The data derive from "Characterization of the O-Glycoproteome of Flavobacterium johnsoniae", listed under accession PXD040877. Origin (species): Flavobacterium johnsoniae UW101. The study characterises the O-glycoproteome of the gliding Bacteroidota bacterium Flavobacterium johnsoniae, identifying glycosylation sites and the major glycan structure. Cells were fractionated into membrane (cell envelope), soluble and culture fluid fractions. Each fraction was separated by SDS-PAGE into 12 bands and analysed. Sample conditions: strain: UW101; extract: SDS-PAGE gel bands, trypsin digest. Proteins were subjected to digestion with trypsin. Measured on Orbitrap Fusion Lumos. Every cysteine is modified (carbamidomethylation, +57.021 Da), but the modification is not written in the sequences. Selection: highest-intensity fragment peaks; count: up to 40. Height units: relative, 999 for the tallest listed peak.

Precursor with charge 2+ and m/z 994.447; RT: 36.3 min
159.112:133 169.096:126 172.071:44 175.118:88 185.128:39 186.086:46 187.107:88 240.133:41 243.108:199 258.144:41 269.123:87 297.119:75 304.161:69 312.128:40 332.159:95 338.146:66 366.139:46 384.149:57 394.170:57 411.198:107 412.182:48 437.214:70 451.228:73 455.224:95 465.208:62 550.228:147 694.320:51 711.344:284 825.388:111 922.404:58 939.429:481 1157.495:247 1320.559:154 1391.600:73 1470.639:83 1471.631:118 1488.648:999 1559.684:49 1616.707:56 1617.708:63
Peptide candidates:
  SVANGAPAYW(+31.99)NNPYFER (confidence 90%)
Modified residues: dioxidation on W10; Elemental formula: C90H122N24O28; Matched intensity: 86%; Bond coverage: 14 of 16; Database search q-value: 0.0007; Protein match: SusC-like TonB-dependent receptor (Fjoh_0403, A5FMY7); Organism: Flavobacterium johnsoniae; Observed mass: 1986.879 Da
Matched peaks: 159.11 a2, 169.10 b2-H2O, 172.07 internal NG, 175.12 y1, 186.09 internal AN, 187.11 b2, 240.13 b3-H2O, 243.11 internal ANG, 258.14 b3, 304.16 y2, 332.16 internal PAY, 411.20 b5-H2O, 412.18 b5-NH3, 451.23 y3, 550.23 internal PAYW(+31.99), 694.32 y5-NH3, 711.34 y5, 825.39 y6, 922.40 y7-NH3, 939.43 y7, 1157.50 y8, 1320.56 y9, 1391.60 y10, 1470.64 y11-H2O, 1471.63 y11-NH3, 1488.65 y11, 1559.68 y12, 1616.71 y13, 1617.71 y13 13C